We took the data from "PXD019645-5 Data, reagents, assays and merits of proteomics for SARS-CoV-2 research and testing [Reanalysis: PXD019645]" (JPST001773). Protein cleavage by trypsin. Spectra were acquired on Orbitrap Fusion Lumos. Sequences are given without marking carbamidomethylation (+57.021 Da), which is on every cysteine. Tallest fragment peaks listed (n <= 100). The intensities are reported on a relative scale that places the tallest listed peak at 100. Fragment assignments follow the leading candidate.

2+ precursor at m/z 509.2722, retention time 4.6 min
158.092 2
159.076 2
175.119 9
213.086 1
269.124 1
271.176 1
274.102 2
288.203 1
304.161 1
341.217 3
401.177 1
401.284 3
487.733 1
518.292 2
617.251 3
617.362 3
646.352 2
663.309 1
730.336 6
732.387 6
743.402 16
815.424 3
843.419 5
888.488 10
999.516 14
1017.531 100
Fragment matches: [(175.119, "y1 +R"), (288.203, "y2 +L"), (401.284, "y3 +L"), (617.362, "y5 +SE"), (732.387, "y6 +D"), (888.488, "y7 +R"), (401.177, "b3 +ERD"), (617.251, "b5 +SE"), (730.336, "b6 +L"), (843.419, "b7 +L"), (158.092, "y1-NH3"), (271.176, "y2-NH3"), (269.124, "b2-NH3"), (815.424, "a7"), (1017.531, "prec")]
Assignment: ERDSELLR (prob. 99%)
Monoisotopic mass: 1016.5251 Da
Precursor error: +4.7 ppm
Precursor neutral mass: 1016.530 Da
Order taken from the database: S4-E5